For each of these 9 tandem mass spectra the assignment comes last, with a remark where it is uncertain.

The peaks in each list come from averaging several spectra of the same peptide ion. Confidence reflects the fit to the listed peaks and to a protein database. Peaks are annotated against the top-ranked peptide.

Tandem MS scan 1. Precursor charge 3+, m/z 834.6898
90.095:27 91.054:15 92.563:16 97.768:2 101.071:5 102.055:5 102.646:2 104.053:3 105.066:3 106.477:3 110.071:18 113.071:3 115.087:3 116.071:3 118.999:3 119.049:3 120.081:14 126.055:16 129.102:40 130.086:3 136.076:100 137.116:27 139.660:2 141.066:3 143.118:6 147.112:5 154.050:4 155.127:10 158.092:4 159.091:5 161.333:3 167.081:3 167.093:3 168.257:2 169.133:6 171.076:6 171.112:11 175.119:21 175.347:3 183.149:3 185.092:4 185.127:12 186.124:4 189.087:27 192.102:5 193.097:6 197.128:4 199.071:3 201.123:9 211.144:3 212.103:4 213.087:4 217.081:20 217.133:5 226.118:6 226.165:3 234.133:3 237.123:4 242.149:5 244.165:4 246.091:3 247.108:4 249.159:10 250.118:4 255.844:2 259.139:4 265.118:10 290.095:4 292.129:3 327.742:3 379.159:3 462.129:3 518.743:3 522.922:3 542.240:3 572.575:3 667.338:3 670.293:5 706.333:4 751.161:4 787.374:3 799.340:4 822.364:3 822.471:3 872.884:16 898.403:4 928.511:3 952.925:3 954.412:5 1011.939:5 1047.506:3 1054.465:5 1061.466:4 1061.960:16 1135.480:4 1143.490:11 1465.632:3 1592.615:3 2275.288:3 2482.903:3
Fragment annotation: 175.119 = y1, 542.240 = y4, 670.293 = y5, 799.340 = y6, 898.403 = y7, 706.333 = y11++, 822.364 = y13++, 872.884 = y14++, 954.412 = y15++, 1061.960 = y17++, 1143.490 = y18++, 217.081 = b2, 158.092 = y1-NH3, 259.139 = y2-NH3, 199.071 = b2-H2O, 189.087 = a2, 379.159 = internal YTN, 101.071 = Imm-Q, 102.055 = Imm-E, 136.076 = Imm-Y
Top candidate: SEYTNYTCERDLQ[Deamidated]VEQYCTR
Probability correct: 0.98
Modifications: deamidation on Q13 | Calculated monoisotopic mass: 2501.0475 Da | Matched intensity: 36% | Protein: Mating pair stabilization protein TraN (traN, P24082) | Order not shown by the fragments: S1-E2, T4-N5, C8-E9, R10-Q13, Y17-T19

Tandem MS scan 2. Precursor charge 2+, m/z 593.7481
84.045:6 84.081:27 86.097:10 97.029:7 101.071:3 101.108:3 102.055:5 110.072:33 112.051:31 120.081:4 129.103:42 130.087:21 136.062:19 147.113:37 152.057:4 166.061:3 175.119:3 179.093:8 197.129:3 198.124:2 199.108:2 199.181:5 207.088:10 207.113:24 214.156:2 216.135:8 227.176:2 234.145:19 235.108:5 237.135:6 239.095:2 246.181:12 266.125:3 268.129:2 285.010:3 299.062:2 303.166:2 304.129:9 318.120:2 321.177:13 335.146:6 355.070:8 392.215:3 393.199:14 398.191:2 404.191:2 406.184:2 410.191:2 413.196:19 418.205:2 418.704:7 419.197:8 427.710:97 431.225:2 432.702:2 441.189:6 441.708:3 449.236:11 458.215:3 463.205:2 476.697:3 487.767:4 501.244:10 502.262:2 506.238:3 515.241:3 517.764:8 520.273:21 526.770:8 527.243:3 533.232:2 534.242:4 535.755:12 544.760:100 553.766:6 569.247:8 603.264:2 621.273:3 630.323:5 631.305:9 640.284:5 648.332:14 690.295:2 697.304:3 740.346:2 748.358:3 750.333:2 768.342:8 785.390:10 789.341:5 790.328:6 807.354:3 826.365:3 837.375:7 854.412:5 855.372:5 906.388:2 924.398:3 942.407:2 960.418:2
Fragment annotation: 147.113 = y1, 234.145 = y2, 321.177 = y3, 392.215 = y4, 449.236 = y5, 520.273 = y6, 648.332 = y7, 785.390 = y8, 393.199 = y8++, 476.697 = y9++, 235.108 = b2, 129.103 = y1-H2O, 130.087 = y1-NH3, 216.135 = y2-H2O, 303.166 = y3-H2O, 431.225 = y5-H2O, 502.262 = y6-H2O, 630.323 = y7-H2O, 631.305 = y7-NH3, 854.412 = y9-H3PO4, 427.710 = y9-H3PO4++, 501.244 = y10-H3PO4++, 304.129 = b3-H3PO4, 441.189 = b4-H3PO4, 569.247 = b5-H3PO4, 640.284 = b6-H3PO4, 697.304 = b7-H3PO4, 768.342 = b8-H3PO4, 855.372 = b9-H3PO4, 942.407 = b10-H3PO4, 207.113 = a2, 544.760 = prec-H3PO4++, 266.125 = internal HQ, 84.045 = Imm-Q-NH3, 84.081 = Imm-K-NH3, 101.071 = Imm-Q, 101.108 = Imm-K, 110.072 = Imm-H, 120.081 = Imm-F
Top candidate: SFS[Phospho]HQAGASSK
Probability correct: 0.99
Modifications: phosphorylation on S3 | Calculated monoisotopic mass: 1185.4816 Da | Matched intensity: 66% | Protein: Small ribosomal subunit protein uS7 (rpsG, P02359) | Order not shown by the fragments: S1-F2

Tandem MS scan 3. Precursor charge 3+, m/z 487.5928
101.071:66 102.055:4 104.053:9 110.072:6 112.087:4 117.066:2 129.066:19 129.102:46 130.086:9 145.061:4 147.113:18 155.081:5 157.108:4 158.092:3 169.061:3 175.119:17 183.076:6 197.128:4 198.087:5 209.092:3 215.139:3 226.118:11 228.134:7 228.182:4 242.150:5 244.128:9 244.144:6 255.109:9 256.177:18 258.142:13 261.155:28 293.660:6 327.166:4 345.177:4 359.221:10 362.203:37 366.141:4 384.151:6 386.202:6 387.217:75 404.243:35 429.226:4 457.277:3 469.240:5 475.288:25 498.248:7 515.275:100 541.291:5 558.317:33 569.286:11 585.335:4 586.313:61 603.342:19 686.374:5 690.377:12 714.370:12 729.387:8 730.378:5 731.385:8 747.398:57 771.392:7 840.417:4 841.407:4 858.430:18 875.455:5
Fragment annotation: 147.113 = y1, 261.155 = y2, 362.203 = y3, 475.288 = y4, 603.342 = y5, 690.377 = y6, 747.398 = y7, 875.455 = y8, 256.177 = b2, 387.217 = b3, 515.275 = b4, 258.142 = b4++, 586.313 = b5, 293.660 = b5++, 714.370 = b6, 771.392 = b7, 386.202 = b7++, 858.430 = b8, 129.102 = y1-H2O, 130.086 = y1-NH3, 244.128 = y2-NH3, 345.177 = y3-NH3, 457.277 = y4-H2O, 585.335 = y5-H2O, 729.387 = y7-H2O, 730.378 = y7-NH3, 429.226 = y8-H2O++, 498.248 = b4-NH3, 569.286 = b5-NH3, 840.417 = b8-H2O, 228.182 = a2, 359.221 = a3, 558.317 = a5, 686.374 = a6, 117.066 = internal GS-CO, 145.061 = internal GS, 197.128 = internal LT-H2O, 215.139 = internal LT, 242.150 = internal QL, 101.071 = Imm-Q, 104.053 = Imm-M, 112.087 = Imm-R-NH3, 841.407 = b8-H2O isotope
Top candidate: RVMQAQGSQLTNK
Probability correct: 0.99
Modifications: none | Calculated monoisotopic mass: 1459.7565 Da | Matched intensity: 82% | Protein: Serine hydroxymethyltransferase (glyA, P0A825) | Order not shown by the fragments: R1-V2

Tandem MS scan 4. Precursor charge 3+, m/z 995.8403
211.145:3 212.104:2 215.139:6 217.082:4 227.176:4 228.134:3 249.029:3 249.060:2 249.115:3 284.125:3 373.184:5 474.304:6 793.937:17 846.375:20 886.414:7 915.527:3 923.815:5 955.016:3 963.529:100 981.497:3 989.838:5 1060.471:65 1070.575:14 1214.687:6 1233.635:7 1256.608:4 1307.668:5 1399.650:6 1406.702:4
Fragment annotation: 474.304 = y4, 915.527 = y8, 1214.687 = y10, 793.937 = y13++, 963.529 = y16++, 1070.575 = y18++, 1233.635 = y21++, 923.815 = y23+++, 217.082 = b2, 373.184 = b3, 846.375 = b7, 1060.471 = b9, 1399.650 = b12, 886.414 = b15++, 1256.608 = b21++, 955.016 = y16-NH3++, 989.838 = prec-H2O+++, 211.145 = internal PI, 212.104 = internal PN
Top candidate: SERFPNDVDPIETRDWLQAIESVIR
Probability correct: 0.90
Modifications: none | Calculated monoisotopic mass: 2984.4992 Da | Matched intensity: 88% | Protein: Pyruvate dehydrogenase E1 component (aceE, P0AFG8) | Order not shown by the fragments: S1-E2, P5-D7, V8-D9, P10-E12, T13-D15, W16-L17, Q18-E21, S22-R25

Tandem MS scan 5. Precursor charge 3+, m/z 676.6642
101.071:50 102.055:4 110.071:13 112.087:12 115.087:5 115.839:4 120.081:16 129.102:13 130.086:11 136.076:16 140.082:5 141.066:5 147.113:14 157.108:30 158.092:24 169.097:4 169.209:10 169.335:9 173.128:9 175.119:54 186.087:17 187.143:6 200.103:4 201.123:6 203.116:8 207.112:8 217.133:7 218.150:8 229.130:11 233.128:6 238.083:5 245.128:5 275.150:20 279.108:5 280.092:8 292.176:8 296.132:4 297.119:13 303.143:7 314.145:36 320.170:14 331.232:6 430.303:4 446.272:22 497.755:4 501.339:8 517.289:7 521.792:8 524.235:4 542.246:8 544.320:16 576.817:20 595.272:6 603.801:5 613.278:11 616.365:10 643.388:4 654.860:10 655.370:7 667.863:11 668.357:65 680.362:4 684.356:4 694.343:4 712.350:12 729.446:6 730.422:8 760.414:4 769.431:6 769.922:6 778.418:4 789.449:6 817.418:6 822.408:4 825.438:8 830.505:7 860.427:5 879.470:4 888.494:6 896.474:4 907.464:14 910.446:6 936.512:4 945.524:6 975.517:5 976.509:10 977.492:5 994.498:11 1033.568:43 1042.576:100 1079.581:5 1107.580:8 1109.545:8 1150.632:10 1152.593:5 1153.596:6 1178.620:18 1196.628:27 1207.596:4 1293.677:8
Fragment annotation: 175.119 = y1, 544.320 = y5, 643.388 = y6, 730.422 = y7, 888.494 = y9, 975.517 = y10, 712.350 = y14++, 157.108 = y1-H2O, 158.092 = y1-NH3, 207.112 = a2, 101.071 = Imm-Q, 112.087 = Imm-R-NH3, 120.081 = Imm-F, 136.076 = Imm-Y
Top candidate: SFQNQYGN[Deamidated]ISSASVGAIQR
Probability correct: 0.60
Close rivals: SFQN[Deamidated]QYGNISSASVGAIQR, 0.30
Protein: Uncharacterized protein YjgR (yjgR, P39342)

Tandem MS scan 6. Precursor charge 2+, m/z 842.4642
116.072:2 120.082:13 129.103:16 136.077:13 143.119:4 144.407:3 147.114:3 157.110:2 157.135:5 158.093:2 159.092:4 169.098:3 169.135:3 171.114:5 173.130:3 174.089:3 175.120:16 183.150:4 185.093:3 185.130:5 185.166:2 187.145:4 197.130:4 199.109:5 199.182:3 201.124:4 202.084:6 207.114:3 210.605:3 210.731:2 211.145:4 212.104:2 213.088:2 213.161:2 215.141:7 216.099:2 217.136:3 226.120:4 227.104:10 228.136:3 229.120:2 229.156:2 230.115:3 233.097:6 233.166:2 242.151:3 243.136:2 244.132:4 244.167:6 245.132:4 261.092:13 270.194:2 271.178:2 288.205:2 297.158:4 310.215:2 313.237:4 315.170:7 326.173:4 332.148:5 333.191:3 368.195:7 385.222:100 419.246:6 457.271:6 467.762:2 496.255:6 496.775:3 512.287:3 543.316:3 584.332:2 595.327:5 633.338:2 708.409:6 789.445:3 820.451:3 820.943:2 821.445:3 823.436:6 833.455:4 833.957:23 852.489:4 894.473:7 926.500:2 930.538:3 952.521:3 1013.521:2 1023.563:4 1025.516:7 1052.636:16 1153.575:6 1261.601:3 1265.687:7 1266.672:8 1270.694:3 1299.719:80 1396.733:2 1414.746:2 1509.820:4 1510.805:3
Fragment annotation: 175.120 = y1, 288.205 = y2, 419.246 = y3, 1299.719 = y13, 1414.746 = y14, 270.194 = b2, 385.222 = b3, 952.521 = b10, 1023.563 = b11, 512.287 = b11++, 1265.687 = b13, 1396.733 = b14, 1509.820 = b15, 157.110 = y1-H2O, 158.093 = y1-NH3, 271.178 = y2-NH3, 1510.805 = y15-NH3, 368.195 = b3-NH3, 467.762 = b10-H2O++, 833.957 = prec-NH3++, 143.119 = internal AV-CO, 157.135 = internal AI-CO, 169.098 = internal PA, 171.114 = internal AV, 173.130 = internal VT-CO, 185.093 = internal DP-CO, 185.130 = internal AI, 201.124 = internal VT, 213.088 = internal DP, 215.141 = internal IE-CO, 217.136 = internal ML-CO, 226.120 = internal PAG, 228.136 = internal GAV, 229.120 = internal LD, 233.097 = internal EM-CO, 243.136 = internal IE, 244.132 = internal TAA, 245.132 = internal ML, 261.092 = internal EM, 297.158 = internal PAGA, 326.173 = internal LDP, 1266.672 = b13 isotope
Top candidate: RLDPAGAVTAAIEMLR
Probability correct: 0.90
Modifications: none | Calculated monoisotopic mass: 1682.9138 Da | Matched intensity: 58% | Order not shown by the fragments: R1-L2, P4-A10, I12-E13

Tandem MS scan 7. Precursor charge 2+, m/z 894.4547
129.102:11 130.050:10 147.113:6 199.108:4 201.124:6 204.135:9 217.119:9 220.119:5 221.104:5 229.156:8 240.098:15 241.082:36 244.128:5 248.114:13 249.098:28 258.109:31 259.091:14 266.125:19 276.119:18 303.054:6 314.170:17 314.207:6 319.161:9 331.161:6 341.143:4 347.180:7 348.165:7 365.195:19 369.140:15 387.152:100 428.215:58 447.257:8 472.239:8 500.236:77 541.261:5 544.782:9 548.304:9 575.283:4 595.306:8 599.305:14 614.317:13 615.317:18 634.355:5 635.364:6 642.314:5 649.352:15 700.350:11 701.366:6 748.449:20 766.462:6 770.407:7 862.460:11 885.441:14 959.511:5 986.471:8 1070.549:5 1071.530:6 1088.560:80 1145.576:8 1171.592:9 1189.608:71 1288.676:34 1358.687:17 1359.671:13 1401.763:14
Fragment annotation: 147.113 = y1, 204.135 = y2, 319.161 = y3, 447.257 = y4, 548.304 = y5, 649.352 = y6, 862.460 = y8, 1088.560 = y10, 544.782 = y10++, 1189.608 = y11, 595.306 = y11++, 1288.676 = y12, 1401.763 = y13, 130.050 = b1, 259.091 = b2, 387.152 = b3, 500.236 = b4, 599.305 = b5, 700.350 = b6, 129.102 = y1-H2O, 1070.549 = y10-H2O, 1071.530 = y10-NH3, 1171.592 = y11-H2O, 241.082 = b2-H2O, 369.140 = b3-H2O, 472.239 = a4, 885.441 = prec-H2O++, 199.108 = internal TP, 201.124 = internal VT, 240.098 = internal EQ-H2O, 244.128 = internal KD, 258.109 = internal EQ, 314.207 = internal LVT, 341.143 = internal PEN, 541.261 = internal PENVT, 642.314 = internal PENVTT
Top candidate: [Acetyl]-SEQLVTPENVTTKDGK
Probability correct: 0.99
Modifications: acetylation on the N-terminus | Calculated monoisotopic mass: 1786.8949 Da | Matched intensity: 66% | Protein: Dual-specificity RNA methyltransferase RlmN (rlmN, P36979) | Order not shown by the fragments: P7-E8, N9-V10

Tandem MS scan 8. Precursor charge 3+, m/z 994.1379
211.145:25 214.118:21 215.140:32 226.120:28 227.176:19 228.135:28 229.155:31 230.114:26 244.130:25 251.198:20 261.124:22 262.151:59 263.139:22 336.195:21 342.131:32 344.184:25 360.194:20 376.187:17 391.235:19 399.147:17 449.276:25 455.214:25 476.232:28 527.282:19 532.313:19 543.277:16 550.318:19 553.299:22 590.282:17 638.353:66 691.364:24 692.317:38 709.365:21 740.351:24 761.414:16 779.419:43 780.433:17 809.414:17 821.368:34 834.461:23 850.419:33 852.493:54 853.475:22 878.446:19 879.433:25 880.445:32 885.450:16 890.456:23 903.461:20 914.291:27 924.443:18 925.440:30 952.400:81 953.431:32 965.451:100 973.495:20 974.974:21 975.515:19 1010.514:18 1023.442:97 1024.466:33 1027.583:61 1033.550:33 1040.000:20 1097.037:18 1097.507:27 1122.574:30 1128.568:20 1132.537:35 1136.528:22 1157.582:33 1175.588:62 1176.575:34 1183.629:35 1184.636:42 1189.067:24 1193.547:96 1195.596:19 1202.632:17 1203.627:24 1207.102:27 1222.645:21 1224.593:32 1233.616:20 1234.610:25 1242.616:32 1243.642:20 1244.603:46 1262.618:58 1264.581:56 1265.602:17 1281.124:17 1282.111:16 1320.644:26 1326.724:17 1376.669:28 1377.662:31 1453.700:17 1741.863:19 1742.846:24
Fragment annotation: 262.151 = y2, 692.317 = y6, 821.368 = y7, 952.400 = y8, 1023.442 = y9, 1136.528 = y10, 1193.547 = y11, 1264.581 = y12, 1377.662 = y13, 850.419 = b7, 965.451 = b8, 1175.588 = b10, 1262.618 = b11, 230.114 = y4-NH3++, 1157.582 = b10-H2O, 1244.603 = b11-H2O, 1234.610 = a11, 342.131 = internal PDE, 376.187 = internal N[Deamidated]FI, 455.214 = internal PDEL, 1176.575 = b10 isotope, 1265.602 = y12 isotope
Top candidate: RGFNN[Deamidated]FIDPISPDELAGLAMESEVDSR
Probability correct: 0.55
Close rivals: RGFN[Deamidated]NFIDPISPDELAGLAMESEVDSR, 0.45
Protein: Ribosomal protein uL16 3-hydroxylase (roxA, P27431)

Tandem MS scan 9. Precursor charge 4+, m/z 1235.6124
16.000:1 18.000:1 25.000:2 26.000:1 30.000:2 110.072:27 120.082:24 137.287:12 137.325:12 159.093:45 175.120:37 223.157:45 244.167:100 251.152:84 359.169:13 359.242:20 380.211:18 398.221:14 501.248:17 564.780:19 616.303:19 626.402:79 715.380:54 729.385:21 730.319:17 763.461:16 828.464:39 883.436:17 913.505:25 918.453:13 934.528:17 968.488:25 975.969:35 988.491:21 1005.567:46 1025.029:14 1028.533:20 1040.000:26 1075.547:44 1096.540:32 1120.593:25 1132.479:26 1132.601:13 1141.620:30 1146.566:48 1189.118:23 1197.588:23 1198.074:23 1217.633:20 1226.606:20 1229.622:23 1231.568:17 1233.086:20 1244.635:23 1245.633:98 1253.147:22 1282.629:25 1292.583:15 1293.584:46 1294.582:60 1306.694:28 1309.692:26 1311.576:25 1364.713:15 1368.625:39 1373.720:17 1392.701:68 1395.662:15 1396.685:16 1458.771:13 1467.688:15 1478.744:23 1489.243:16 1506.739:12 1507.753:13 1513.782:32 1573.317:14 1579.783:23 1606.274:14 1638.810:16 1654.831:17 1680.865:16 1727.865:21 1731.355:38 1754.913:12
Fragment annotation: 175.120 = y1, 359.242 = y3, 626.402 = y6, 763.461 = y7, 934.528 = y9, 1005.567 = y10, 1120.593 = y11, 1306.694 = y13, 1478.744 = y15, 968.488 = y19++, 1025.029 = y20++, 1189.118 = y23++, 1253.147 = y24++, 1309.692 = y25++, 1373.720 = y26++, 1458.771 = y28++, 359.169 = b3, 616.303 = b6, 715.380 = b7, 828.464 = b8, 988.491 = b9, 1146.566 = b11, 1245.633 = b12, 1392.701 = b13, 1731.355 = b31++, 1244.635 = y24-NH3++, 1364.713 = y26-H2O++, 564.780 = b11-H2O++, 1217.633 = a12, 110.072 = Imm-H, 120.082 = Imm-F, 159.093 = Imm-W
Top candidate: RSDSIGVLC[Carbamidomethyl]SAVFWSQN[Deamidated]N[Deamidated]GLQLQNLTIENTLGDSVDAGNHPAVALR
Probability correct: 0.90
Close rivals: RSDSIGVLC[Carbamidomethyl]SAVFWSQNN[Deamidated]GLQLQN[Deamidated]LTIENTLGDSVDAGNHPAVALR, 0.05
Modifications: carbamidomethylation on C9, deamidation on N17 and deamidation on N18 | Calculated monoisotopic mass: 4938.4206 Da | Matched intensity: 45% | Protein: Putative acyl-CoA thioester hydrolase YbhC (ybhC, P46130) | Order not shown by the fragments: R1-D3, S4-G6, S10-A11, W14-N18, G19-L20, N24-T26, E28-L31, G32-D33, S34-V35, G38-N39, P41-V43, A44-L45

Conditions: Species sampled: Escherichia coli. The method of fragmentation was HCD.